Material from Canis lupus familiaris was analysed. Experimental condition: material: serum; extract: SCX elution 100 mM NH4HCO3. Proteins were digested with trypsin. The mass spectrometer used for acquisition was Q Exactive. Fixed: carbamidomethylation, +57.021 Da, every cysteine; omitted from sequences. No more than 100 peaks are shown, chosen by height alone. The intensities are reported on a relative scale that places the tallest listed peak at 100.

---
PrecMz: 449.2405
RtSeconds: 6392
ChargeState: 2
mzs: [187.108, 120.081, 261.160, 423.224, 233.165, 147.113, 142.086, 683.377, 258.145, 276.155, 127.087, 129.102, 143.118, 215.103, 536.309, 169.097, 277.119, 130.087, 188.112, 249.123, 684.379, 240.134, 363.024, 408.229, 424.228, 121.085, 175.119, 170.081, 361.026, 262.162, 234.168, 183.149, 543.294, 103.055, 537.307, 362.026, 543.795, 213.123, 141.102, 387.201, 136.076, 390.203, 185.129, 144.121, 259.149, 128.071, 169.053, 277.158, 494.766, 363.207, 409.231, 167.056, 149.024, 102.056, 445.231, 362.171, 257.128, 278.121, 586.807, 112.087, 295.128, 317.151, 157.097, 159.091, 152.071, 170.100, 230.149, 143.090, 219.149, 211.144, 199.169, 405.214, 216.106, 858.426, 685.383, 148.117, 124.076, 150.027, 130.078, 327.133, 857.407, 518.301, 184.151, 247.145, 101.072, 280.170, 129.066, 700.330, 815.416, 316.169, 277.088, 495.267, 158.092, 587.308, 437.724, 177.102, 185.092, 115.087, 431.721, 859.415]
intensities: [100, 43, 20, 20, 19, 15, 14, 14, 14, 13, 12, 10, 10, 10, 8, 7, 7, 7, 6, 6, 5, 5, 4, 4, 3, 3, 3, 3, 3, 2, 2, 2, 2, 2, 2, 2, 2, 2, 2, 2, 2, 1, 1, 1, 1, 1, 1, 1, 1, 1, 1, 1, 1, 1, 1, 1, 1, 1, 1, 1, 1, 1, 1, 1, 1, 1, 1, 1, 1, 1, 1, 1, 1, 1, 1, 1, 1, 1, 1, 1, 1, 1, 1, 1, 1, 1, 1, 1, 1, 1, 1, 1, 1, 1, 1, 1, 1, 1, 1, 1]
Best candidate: DVFLFEK, 0.99
Chemical formula: C44H64N8O12; Precursor mass error: +2.3 ppm; Intensity explained: 76%; Bond coverage: 5 of 6; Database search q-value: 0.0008; Protein: Plasminogen (PLG, A0A8C0N481); Residues: 90-96; Species: Canis lupus; Precursor neutral mass: 896.466 Da; Residues the ladder does not order: D1-V2
Fragment assignments: E immonium (102.056), F immonium (120.081), F immonium 13C (121.085), y1-H2O (129.102), y1-NH3 (130.087), y1 (147.113), y1 13C (148.117), a2 (187.108), a2 13C (188.112), b2 (215.103), b2 13C (216.106), internal-VF-CO (219.149), internal-FL-CO (233.165), internal-FL-CO 13C (234.168), internal-VF (247.145), internal-FE-CO (249.123), y2-H2O (258.145), y2-H2O 13C (259.149), internal-FL (261.160), internal-FL 13C (262.162), y2 (276.155), internal-FE (277.119), y2 13C (277.158), internal-FE 13C (278.121), b3 (362.171), internal-LFE (390.203), y3-H2O (405.214), internal-FLF (408.229), internal-FLF 13C (409.231), y3 (423.224), y3 13C (424.228), y4-H2O (518.301), y4 (536.309), y5 (683.377), y5 13C (684.379), y5 13C2 (685.383)